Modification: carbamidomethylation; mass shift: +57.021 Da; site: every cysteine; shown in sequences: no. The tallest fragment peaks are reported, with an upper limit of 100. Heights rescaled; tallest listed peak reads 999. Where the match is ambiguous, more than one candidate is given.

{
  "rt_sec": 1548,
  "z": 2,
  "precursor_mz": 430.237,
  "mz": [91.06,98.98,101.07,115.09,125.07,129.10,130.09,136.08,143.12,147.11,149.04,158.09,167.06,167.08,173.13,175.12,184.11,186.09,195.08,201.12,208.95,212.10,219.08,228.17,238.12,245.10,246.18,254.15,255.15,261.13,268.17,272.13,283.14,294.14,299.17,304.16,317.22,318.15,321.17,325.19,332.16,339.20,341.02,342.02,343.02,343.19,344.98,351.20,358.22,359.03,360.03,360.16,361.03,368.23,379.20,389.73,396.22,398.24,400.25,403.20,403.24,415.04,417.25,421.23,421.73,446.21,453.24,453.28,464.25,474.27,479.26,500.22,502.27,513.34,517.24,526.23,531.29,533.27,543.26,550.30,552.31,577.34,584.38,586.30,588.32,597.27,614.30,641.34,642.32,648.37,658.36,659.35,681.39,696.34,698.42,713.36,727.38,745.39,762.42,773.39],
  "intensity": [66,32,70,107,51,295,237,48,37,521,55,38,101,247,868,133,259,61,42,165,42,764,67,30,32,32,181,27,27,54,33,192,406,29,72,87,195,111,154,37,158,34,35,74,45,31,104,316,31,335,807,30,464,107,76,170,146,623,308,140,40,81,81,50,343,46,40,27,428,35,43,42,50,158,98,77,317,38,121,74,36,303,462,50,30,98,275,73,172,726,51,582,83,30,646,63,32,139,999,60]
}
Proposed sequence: PNAIM(ox)AVK [0.99]
Modified residues: oxidation on M5
Monoisotopic mass: 858.4633 Da
Intensity explained: 57%
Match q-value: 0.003
Precursor neutral mass: 858.459 Da
Cleavage: one end was not made by the enzyme
Peak labels: 147.11 is y1, 246.18 is y2, 317.22 is y3, 464.25 is y4, 577.34 is y5, 648.37 is y6, 762.42 is y7, 212.10 is b2, 283.14 is b3, 396.22 is b4, 543.26 is b5, 614.30 is b6, 713.36 is b7, 129.10 is y1-H2O, 130.09 is y1-NH3, 228.17 is y2-H2O, 400.25 is y4-CH4SO, 513.34 is y5-CH4SO, 584.38 is y6-CH4SO, 698.42 is y7-CH4SO, 745.39 is y7-NH3, 195.08 is b2-NH3, 379.20 is b4-NH3, 479.26 is b5-CH4SO, 526.23 is b5-NH3, 550.30 is b6-CH4SO, 597.27 is b6-NH3, 696.34 is b7-NH3, 184.11 is a2, 255.15 is a3, 368.23 is a4, 586.30 is a6, 398.24 is parent-CH4SO++, 421.23 is parent-H2O++, 421.73 is parent-NH3++, 299.17 is internal NAI, 318.15 is internal M(ox)AV, 332.16 is internal AIM(ox), 403.20 is internal AIM(ox)A, 446.21 is internal NAIM(ox)

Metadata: Derived from Arabidopsis thaliana. Conditions of this sample: material: seedlings, MIK2-HA gel band; genotype: 35S::MIK2-HA overexpression; time: 2 weeks; medium: 1/2 MS plates; extract: anti-HA immunoprecipitation, in-gel trypsin digest. The digestion used trypsin. The fragmentation method was HCD, and the measurements were made on Orbitrap Fusion Lumos.